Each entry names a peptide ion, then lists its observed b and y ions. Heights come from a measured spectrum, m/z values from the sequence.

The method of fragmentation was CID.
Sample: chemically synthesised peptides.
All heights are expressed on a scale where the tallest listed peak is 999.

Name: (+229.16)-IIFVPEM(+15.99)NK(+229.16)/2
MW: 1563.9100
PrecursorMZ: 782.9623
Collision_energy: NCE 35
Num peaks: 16
343.254 343 b1
376.276 61 y1
432.228 40 y5++
456.338 303 b2
490.319 50 y2
603.407 494 b3
637.354 81 y3
702.475 999 b4
766.397 71 y4
799.528 545 b5
863.449 575 y5
928.570 71 b6
962.518 91 y6
1075.606 10 b7
1109.586 81 y7
1222.670 61 y8

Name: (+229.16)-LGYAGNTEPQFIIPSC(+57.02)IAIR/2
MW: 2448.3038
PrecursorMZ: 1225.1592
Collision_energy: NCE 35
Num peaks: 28
359.240 10 y3
400.276 40 b2
563.339 110 b3
632.355 20 y5
634.376 110 b4
691.398 60 b5
707.897 10 y12++
719.387 40 y6
805.441 150 b6
816.440 999 y7
906.488 100 b7
929.524 320 y8
1035.531 719 b8
1042.608 120 y9
1054.036 30 y19++
1189.676 120 y10
1260.642 60 b10
1317.735 20 y11
1407.711 160 b11
1414.787 899 y12
1520.795 320 b12
1543.830 130 y13
1633.879 659 b13
1644.878 100 y14
1758.921 60 y15
1815.942 150 y16
1817.964 20 b15
1886.979 90 y17

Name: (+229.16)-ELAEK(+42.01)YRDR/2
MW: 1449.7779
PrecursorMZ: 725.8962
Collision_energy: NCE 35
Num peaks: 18
290.146 30 y2
359.213 130 b1
472.297 70 b2
490.251 20 y7++
543.334 70 b3
546.793 150 y8++
581.327 60 b7++
609.310 20 y4
638.840 999 b8++
672.377 250 b4
779.416 70 y5
842.482 80 b5
908.458 20 y6
979.496 20 y7
1005.545 60 b6
1092.580 50 y8
1161.646 60 b7
1276.673 809 b8

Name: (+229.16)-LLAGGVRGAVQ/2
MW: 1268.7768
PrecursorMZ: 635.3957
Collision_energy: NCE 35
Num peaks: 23
246.145 50 y2
315.190 210 y6++
343.254 539 b1
343.701 60 y7++
374.203 20 y4
448.798 320 b7++
456.338 500 b2
477.308 30 b8++
512.827 430 b9++
527.375 300 b3
530.305 40 y5
562.361 999 b10++
584.397 90 b4
629.373 10 y6
641.418 110 b5
686.394 90 y7
740.487 180 b6
743.416 440 y8
814.453 719 y9
896.588 40 b7
927.537 929 y10
1024.646 60 b9
1123.715 110 b10

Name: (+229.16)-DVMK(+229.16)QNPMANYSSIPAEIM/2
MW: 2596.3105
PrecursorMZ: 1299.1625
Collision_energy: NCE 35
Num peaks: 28
444.266 20 b2
560.275 250 y5
575.306 20 b3
673.359 30 y6
737.402 170 b9++
794.423 350 b10++
847.423 20 y8
875.955 390 b11++
919.471 230 b12++
932.564 90 b4
962.987 420 b13++
1010.486 869 y9
1019.529 999 b14++
1060.623 130 b5
1068.055 30 b15++
1077.533 10 y17++
1103.574 160 b16++
1168.095 599 b17++
1174.665 410 b6
1224.637 400 b18++
1271.718 20 b7
1402.759 120 b8
1423.660 40 y13
1473.796 180 b9
1587.839 120 b10
1750.902 120 b11
1837.934 50 b12
1924.966 80 b13

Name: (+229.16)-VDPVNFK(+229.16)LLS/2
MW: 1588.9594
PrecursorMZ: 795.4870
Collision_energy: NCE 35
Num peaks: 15
329.239 100 b1
444.266 869 b2
541.318 10 b3
629.882 260 b7++
631.371 10 y9++
640.387 30 b4
686.424 500 b8++
689.476 40 y4
742.966 719 b9++
754.430 40 b5
836.544 40 y5
901.498 30 b6
950.587 60 y6
1146.708 999 y8
1261.735 150 y9